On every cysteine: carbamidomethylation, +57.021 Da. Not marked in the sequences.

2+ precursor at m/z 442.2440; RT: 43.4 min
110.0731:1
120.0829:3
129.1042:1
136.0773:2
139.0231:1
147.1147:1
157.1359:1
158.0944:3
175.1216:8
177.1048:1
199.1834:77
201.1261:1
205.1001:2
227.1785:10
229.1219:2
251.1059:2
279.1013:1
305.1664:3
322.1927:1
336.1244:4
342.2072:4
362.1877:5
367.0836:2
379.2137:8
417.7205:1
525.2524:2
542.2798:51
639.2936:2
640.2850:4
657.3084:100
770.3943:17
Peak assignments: 175.1216 is y1, 322.1927 is y2, 379.2137 is y3, 542.2798 is y4, 657.3084 is y5, 770.3943 is y6, 227.1785 is b2, 342.2072 is b3, 158.0944 is y1-NH3, 305.1664 is y2-NH3, 362.1877 is y3-NH3, 525.2524 is y4-NH3, 639.2936 is y5-H2O, 640.2850 is y5-NH3, 199.1834 is a2, 177.1048 is internal GF-CO, 201.1261 is internal ID-CO, 205.1001 is internal GF, 229.1219 is internal ID, 251.1059 is internal DY-CO, 279.1013 is internal DY, 336.1244 is internal DYG, 120.0829 is F immonium, 136.0773 is Y immonium
First choice: LIDYGFR [firm]
Modifications: none; Calculated monoisotopic mass: 882.4600 Da; Bonds covered: 6 of 6; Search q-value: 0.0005; Protein: UvrABC system protein B (uvrB, A0A2R8A0T5); Location: 362-368; Order not shown by the fragments: none

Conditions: The sample: material: bacterial cells; medium: meat simulation medium; time: exponential growth phase. The sample was digested using trypsin. Spectra were recorded on Q Exactive HF-X using HCD fragmentation.